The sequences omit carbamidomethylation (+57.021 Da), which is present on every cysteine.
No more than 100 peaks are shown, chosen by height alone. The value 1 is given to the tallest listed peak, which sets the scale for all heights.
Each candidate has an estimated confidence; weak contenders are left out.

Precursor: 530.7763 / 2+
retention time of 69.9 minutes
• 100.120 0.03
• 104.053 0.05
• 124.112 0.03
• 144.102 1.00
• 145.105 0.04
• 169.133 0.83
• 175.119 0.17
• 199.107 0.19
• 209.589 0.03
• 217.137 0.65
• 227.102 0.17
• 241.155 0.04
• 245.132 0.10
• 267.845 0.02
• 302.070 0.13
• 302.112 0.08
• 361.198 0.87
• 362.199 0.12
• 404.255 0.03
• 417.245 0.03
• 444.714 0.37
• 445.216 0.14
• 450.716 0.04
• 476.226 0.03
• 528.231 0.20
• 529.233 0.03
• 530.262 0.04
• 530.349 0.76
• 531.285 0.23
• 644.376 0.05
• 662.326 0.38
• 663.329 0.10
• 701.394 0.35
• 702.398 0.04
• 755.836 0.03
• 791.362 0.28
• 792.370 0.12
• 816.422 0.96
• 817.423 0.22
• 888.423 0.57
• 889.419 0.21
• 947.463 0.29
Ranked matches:
1. LMDGINLER [0.99]
Mods: none | Monoisotopic mass: 1059.5383 Da | Precursor mass error: -0.2 ppm | Bonds covered: 6 of 8 | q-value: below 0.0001 | From protein: RNase adaptor protein RapZ (BSQ49_03125, A0A3Q8CCK8) | Location: 118-126 | Observed mass: 1059.538 Da
Peaks accounted for: y7 = 816.42, a2 = 217.14, y6 = 701.39, y8 = 947.46, y7 isotope = 817.42, y1 = 175.12, b2 = 245.13, y5 = 644.38, M immonium = 104.05, y6 isotope = 702.40, y3 = 417.25

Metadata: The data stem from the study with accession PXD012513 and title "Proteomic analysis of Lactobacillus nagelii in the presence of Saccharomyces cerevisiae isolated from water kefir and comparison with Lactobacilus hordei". Conditions of this sample: organism: Liquorilactobacillus hordei; strain: TMW 1.1822; material: whole culture cells; treatment: none (single culture); time: 10 hour; medium: water kefir medium. Proteins were subjected to digestion with trypsin. The instrument in this experiment was Q Exactive HF; ions were fragmented by HCD.